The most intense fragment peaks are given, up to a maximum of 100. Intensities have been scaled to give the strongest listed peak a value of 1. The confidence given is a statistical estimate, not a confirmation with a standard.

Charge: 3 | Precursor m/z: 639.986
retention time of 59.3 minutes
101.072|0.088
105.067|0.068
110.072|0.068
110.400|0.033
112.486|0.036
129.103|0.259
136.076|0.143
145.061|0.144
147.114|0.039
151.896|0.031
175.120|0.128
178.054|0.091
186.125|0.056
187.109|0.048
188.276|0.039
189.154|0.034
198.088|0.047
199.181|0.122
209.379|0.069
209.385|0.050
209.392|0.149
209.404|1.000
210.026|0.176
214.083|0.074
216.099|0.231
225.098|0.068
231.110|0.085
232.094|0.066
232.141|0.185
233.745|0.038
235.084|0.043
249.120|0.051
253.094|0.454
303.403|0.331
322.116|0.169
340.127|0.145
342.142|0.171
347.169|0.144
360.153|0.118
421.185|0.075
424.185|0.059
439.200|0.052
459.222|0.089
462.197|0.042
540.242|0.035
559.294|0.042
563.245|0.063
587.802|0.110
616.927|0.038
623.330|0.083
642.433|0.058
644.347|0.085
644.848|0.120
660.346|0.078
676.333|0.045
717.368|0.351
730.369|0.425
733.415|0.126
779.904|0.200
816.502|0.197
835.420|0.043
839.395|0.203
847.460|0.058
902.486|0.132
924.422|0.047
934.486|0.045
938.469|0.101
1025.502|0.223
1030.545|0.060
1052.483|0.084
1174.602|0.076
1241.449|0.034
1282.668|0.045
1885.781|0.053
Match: SGSQVGDLGSGAGKGGGGGGSIR
Confidence: 0.99
Modifications: none | Theoretical neutral mass: 1916.9300 Da | Cleavages seen: 12 of 22 | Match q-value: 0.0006 | Measured neutral mass: 1916.936 Da
Identified fragments:
101.072	imm. Q
145.061	b2+
175.120	y1+
198.088	internal SGA-H2O
214.083	b3-H2O+
216.099	internal SGA
232.094	b3+
342.142	b4-H2O+
360.153	b4+
459.222	b5+
559.294	y14++
587.802	y15++
644.347	y16++
644.848	y16++ iso1
660.346	y8+
717.368	y9+
730.369	y18++
779.904	y19++
835.420	y20-NH3++
902.486	y11+
1030.545	y13+
1174.602	y15+

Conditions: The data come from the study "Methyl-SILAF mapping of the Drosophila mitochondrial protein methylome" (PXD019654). organism=Drosophila melanogaster. The proteins underwent trypsin digestion. Fragmentation method: HCD.